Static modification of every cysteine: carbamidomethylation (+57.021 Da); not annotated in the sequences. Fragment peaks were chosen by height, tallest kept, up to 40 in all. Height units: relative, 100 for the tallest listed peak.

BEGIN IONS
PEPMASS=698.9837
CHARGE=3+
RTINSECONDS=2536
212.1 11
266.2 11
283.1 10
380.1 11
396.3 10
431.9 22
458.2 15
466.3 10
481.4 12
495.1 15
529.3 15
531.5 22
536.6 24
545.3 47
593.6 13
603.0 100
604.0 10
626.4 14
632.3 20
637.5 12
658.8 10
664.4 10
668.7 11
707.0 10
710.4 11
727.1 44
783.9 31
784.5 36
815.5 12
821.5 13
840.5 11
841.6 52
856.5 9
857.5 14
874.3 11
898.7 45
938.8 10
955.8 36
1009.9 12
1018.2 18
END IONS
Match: ANNNDNTFN[Deamidated]QVSEDLRSR
P(correct): 0.90
Next best: ANNNDNTFNQ[Deamidated]VSEDLRSR (prob. 0.05)
Positional isomers that this scan does not fully resolve.
Modified residues: deamidation on N9; Molecular formula: C83H131N29O35; Monoisotopic mass: 2093.9362 Da
Fragment annotation (best match): 603.0 y10++; 841.6 y14++; 545.3 y9++; 898.7 y15++; 727.1 y12++; 955.8 y16++; 783.9 y13++; 531.5 y4; 431.9 y7++; 529.3 b5; 637.5 y16+++; 481.4 y8++; 874.3 b8-NH3; 266.2 y4++; 283.1 b3-NH3

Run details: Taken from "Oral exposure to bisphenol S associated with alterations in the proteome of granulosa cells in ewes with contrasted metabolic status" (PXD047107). Organism: Ovis aries. The sample: strain: Ile-de-France; material: granulosa cells from preovulatory follicles; fraction: gel band 2. Cleaved with trypsin. Data acquired on LTQ Orbitrap Velos. MS2 resolution: low (0.5 m/z tolerance).